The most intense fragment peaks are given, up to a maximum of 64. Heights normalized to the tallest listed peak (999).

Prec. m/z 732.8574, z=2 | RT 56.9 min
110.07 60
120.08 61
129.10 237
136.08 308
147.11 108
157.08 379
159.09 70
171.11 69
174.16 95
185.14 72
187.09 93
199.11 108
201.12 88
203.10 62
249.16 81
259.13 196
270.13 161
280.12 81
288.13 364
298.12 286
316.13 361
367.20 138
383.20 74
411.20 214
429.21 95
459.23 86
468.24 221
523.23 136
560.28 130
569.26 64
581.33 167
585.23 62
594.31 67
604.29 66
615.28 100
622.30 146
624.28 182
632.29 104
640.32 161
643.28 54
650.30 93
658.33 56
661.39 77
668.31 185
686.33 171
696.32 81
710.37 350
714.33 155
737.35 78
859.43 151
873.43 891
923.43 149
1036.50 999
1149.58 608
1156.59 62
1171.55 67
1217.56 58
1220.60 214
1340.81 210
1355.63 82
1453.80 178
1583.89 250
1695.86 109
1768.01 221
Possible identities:
#1 EWLYYELTGYK, 99%
Mods: none
Elemental formula: C72H97N13O20
Calculated mass: 1463.6973 Da
Matched intensity: 48%
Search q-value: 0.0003
Neutral mass: 1463.700 Da
Fragment ions:
129.10	y1-H2O
136.08	immonium Y
147.11	y1
288.13	a2
298.12	b2-H2O
316.13	b2
367.20	y3
411.20	b3-H2O
429.21	b3
468.24	y4
581.33	y5
710.37	y6
873.43	y7
1036.50	y8
1149.58	y9

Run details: Enzyme: trypsin.